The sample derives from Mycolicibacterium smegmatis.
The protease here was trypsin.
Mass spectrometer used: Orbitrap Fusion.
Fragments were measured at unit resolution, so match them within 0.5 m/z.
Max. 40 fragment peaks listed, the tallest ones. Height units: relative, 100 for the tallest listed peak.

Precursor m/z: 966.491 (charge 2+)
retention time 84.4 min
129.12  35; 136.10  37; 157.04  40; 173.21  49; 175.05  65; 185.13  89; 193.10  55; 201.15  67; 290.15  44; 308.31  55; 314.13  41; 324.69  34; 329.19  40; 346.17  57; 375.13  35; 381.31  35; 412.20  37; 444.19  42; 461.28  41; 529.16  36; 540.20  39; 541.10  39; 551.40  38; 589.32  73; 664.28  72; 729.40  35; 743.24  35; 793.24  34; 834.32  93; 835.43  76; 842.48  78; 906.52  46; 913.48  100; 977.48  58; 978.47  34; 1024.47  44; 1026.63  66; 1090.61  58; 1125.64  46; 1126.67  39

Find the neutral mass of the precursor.
Multiplying (m/z − 1.00728) by 2 gives a neutral mass of 1930.967 Da.

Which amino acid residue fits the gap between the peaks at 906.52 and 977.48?
The gap amounts to 70.96; the matching residue is alanine (A) at residue mass 71.04.

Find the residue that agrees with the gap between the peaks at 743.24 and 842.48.
The spacing of 99.24 matches valine (V), whose residue mass is 99.07.

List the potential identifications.
LAEAENDVLALELTQM(+15.99)R - confident, 99%

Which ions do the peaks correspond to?
157.04: a2 or y1-H2O, 175.05: y1, 185.13: b2, 314.13: b3, 551.40: y4, 664.28: y5, 743.24: b7, 793.24: y6, 842.48: b8, 906.52: y7, 977.48: y8, 978.47: y8+i, 1026.63: b10, 1090.61: y9